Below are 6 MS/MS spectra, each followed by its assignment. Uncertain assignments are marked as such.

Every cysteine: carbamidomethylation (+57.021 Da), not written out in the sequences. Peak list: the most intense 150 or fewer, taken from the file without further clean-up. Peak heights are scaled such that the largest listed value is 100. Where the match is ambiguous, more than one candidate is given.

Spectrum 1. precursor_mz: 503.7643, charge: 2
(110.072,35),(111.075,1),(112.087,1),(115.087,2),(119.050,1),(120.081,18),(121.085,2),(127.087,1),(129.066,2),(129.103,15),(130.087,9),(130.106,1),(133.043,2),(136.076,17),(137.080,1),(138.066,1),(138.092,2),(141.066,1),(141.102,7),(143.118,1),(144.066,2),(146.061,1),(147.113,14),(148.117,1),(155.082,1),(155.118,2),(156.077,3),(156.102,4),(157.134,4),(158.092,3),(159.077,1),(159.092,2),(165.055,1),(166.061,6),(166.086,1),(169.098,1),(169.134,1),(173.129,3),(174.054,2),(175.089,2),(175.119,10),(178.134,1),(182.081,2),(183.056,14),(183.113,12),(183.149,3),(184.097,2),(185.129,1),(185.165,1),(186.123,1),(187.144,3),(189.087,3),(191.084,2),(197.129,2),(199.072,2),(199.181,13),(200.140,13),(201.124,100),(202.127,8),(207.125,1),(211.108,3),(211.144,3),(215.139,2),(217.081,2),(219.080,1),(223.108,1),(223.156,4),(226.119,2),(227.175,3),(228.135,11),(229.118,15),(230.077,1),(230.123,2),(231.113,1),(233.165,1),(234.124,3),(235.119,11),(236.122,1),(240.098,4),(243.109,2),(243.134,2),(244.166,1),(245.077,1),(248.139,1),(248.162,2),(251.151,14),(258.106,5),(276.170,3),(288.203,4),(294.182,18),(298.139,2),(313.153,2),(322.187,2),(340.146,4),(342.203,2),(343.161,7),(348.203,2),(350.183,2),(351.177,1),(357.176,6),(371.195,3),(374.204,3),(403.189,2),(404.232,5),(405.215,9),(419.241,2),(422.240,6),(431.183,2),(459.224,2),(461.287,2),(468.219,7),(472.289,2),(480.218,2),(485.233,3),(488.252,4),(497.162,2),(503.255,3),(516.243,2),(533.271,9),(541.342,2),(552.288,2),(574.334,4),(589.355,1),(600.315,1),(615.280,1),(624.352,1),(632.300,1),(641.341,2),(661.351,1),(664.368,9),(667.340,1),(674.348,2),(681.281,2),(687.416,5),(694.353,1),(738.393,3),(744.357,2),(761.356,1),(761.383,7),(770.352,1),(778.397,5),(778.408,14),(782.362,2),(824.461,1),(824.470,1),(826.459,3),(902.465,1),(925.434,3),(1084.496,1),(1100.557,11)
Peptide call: DLNIEQFK
Assignment confidence: 0.80
Fragment annotation: {"120.081": "imm(F)", "121.085": "imm(F) 13C", "129.103": "y1-H2O", "130.087": "y1-NH3", "130.106": "y1-H2O 13C", "147.113": "y1", "148.117": "y1 13C", "201.124": "a2", "202.127": "a2 13C", "211.108": "b2-H2O", "229.118": "b2", "230.123": "b2 13C", "276.170": "y2-H2O", "294.182": "y2", "343.161": "b3", "357.176": "int. NIE", "371.195": "int. IEQ", "404.232": "y3-H2O", "405.215": "y3-NH3", "422.240": "y3", "485.233": "int. NIEQ", "533.271": "y4-H2O", "664.368": "y5", "761.383": "y6-NH3", "778.408": "y6"}

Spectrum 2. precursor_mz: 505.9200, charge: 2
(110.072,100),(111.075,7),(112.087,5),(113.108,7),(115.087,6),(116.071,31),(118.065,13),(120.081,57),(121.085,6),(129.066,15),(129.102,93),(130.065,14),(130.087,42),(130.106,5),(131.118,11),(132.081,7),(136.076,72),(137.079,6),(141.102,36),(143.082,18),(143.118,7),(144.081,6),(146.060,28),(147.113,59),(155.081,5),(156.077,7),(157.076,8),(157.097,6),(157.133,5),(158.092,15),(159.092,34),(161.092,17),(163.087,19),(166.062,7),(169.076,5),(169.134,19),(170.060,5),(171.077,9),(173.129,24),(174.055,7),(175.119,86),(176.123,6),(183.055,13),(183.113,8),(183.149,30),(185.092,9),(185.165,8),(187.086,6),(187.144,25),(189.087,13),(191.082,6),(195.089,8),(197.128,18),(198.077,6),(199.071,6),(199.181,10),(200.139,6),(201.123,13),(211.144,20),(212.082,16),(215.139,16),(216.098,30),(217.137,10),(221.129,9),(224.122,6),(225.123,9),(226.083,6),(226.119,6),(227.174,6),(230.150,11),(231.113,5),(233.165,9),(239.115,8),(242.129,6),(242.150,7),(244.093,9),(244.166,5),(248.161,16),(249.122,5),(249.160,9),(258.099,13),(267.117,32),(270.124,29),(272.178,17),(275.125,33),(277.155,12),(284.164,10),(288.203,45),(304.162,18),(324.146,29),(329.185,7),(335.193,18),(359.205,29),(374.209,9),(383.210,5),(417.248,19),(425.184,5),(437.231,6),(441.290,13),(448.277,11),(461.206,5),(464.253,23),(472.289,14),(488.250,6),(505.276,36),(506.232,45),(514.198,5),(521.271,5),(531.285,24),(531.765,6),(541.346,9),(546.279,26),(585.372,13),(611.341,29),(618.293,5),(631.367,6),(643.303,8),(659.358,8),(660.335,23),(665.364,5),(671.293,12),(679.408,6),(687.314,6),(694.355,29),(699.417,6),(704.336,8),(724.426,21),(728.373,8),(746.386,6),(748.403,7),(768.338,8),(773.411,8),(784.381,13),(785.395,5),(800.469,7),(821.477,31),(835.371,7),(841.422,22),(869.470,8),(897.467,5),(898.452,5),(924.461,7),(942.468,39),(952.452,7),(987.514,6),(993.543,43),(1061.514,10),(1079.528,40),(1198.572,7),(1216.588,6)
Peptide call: none found

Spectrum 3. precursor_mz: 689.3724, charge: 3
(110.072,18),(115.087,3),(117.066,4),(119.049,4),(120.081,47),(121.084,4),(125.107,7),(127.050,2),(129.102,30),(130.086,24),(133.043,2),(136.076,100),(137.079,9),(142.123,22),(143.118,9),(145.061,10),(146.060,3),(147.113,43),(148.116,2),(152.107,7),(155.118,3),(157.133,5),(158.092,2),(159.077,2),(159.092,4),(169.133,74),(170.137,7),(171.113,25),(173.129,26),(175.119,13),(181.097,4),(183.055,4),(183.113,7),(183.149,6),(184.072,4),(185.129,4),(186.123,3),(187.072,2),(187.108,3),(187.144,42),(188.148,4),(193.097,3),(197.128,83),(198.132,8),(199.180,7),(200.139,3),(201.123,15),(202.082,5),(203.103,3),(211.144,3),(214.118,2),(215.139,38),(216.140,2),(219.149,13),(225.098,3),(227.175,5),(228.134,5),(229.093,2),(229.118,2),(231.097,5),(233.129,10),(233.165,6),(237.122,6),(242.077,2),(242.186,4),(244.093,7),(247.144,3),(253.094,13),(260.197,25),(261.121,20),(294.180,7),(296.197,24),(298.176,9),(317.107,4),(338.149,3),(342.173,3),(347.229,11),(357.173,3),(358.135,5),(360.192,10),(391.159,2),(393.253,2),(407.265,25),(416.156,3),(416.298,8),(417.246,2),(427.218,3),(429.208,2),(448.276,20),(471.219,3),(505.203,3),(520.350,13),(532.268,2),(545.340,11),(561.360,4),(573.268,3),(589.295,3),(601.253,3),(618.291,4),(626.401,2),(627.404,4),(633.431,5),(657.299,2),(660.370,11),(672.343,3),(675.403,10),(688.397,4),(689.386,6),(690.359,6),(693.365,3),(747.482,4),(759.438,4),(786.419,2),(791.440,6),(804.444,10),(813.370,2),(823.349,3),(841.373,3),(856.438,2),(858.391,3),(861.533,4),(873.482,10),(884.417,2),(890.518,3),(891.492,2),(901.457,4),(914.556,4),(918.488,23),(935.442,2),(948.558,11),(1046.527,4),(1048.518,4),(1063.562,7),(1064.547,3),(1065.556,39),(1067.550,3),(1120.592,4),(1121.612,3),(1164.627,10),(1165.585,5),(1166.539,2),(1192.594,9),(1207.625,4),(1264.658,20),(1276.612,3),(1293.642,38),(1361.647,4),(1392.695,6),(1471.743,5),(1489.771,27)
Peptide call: no reliable match

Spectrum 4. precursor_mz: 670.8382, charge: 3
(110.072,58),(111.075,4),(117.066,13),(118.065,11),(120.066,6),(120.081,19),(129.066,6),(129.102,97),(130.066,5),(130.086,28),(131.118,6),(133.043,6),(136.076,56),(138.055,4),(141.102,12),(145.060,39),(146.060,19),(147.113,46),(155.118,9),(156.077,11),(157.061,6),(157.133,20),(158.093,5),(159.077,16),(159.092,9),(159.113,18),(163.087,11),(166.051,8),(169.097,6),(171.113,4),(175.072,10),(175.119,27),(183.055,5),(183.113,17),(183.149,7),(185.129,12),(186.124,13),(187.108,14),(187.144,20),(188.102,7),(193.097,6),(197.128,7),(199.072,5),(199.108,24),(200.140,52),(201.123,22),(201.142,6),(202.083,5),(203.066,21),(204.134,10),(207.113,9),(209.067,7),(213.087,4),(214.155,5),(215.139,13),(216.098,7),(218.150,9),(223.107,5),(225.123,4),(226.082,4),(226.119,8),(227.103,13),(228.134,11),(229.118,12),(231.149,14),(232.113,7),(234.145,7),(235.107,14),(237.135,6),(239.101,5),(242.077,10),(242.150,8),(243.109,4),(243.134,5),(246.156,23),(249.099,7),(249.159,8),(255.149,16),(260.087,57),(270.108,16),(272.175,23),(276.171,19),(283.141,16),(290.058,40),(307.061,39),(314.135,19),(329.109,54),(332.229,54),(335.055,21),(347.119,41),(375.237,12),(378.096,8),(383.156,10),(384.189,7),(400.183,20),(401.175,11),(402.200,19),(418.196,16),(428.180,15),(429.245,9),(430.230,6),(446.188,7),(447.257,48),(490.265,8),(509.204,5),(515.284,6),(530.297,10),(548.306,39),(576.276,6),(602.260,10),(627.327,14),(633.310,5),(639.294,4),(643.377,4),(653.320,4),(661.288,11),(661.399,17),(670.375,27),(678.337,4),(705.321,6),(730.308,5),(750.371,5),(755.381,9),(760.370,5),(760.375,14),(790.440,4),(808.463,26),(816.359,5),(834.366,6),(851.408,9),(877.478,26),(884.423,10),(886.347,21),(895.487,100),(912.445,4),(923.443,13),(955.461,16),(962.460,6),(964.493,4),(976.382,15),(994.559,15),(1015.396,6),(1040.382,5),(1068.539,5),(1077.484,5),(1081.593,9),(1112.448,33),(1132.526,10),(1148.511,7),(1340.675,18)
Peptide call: not identified

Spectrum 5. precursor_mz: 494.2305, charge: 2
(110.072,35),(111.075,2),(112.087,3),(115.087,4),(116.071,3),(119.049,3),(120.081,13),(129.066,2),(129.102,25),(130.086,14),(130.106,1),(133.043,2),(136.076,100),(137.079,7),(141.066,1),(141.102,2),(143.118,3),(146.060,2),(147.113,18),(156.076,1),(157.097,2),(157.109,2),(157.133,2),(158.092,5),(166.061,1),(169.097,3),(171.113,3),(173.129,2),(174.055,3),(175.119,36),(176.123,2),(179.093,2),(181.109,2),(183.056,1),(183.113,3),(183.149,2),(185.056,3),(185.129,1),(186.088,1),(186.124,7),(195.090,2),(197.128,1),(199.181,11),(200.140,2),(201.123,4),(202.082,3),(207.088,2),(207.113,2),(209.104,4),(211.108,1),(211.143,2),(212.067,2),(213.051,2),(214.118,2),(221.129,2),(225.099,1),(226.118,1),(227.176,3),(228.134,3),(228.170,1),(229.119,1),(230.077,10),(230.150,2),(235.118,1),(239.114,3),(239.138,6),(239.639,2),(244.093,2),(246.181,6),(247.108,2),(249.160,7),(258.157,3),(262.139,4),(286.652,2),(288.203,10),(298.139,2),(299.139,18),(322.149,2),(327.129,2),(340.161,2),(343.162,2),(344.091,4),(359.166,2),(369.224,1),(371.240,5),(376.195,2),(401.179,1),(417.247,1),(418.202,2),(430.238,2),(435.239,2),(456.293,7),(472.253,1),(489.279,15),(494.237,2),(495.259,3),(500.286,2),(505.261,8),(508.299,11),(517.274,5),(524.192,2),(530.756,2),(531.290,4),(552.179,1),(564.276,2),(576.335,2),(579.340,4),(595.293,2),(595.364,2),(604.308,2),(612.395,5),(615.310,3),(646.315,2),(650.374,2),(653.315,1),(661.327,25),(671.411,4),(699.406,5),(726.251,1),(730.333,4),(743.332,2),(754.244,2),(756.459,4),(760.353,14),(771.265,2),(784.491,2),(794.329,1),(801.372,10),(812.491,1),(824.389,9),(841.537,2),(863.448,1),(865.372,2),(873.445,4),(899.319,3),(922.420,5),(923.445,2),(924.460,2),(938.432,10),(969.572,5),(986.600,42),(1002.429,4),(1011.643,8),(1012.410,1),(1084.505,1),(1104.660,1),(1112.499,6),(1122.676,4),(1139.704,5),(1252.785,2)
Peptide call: YYGDINSR
Assignment confidence: 0.95
Mods: none; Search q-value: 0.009
Fragment annotation: {"112.087": "imm(R-NH3)", "136.076": "imm(Y)", "137.079": "imm(Y) 13C", "157.109": "y1-H2O", "158.092": "y1-NH3", "175.119": "y1", "176.123": "y1 13C", "299.139": "a2", "343.162": "int. DIN", "359.166": "y3-NH3", "376.195": "y3", "472.253": "y4-NH3", "489.279": "y4", "604.308": "y5", "661.327": "y6", "824.389": "y7"}

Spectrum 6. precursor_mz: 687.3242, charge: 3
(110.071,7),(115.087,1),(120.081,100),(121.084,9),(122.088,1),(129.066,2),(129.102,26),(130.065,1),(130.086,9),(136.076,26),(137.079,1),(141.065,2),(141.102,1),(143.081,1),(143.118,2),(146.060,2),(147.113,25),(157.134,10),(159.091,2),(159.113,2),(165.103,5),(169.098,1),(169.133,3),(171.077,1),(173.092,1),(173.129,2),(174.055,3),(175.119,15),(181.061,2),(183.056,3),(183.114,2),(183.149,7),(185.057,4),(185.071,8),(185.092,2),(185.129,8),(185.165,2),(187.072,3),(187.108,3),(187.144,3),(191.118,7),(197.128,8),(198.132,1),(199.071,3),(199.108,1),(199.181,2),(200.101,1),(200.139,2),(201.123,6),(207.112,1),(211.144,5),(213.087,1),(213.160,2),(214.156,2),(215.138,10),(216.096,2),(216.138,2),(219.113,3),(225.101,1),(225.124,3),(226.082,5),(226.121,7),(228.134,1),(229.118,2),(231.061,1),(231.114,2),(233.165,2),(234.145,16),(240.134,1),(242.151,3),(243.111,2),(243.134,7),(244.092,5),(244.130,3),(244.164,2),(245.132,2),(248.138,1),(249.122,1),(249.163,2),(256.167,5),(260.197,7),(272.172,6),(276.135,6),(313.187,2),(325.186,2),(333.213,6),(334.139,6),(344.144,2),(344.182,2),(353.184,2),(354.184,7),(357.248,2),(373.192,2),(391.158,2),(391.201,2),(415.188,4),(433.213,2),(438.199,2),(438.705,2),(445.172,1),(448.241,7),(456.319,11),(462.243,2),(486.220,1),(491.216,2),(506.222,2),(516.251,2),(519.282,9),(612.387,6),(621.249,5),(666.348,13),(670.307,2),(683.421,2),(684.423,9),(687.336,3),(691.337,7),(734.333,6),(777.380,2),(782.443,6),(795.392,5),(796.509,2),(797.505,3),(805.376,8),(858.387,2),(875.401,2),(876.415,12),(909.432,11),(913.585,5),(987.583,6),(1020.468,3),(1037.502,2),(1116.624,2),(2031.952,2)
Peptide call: unassigned

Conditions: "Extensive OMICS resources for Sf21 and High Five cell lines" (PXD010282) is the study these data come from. The study covers Spodoptera frugiperda and Trichoplusia ni. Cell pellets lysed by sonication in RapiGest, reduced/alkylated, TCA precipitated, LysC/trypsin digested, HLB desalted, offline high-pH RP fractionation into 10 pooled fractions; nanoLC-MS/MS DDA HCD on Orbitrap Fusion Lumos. Digested with trypsin. Note that fragments of known charge are reported as if singly charged.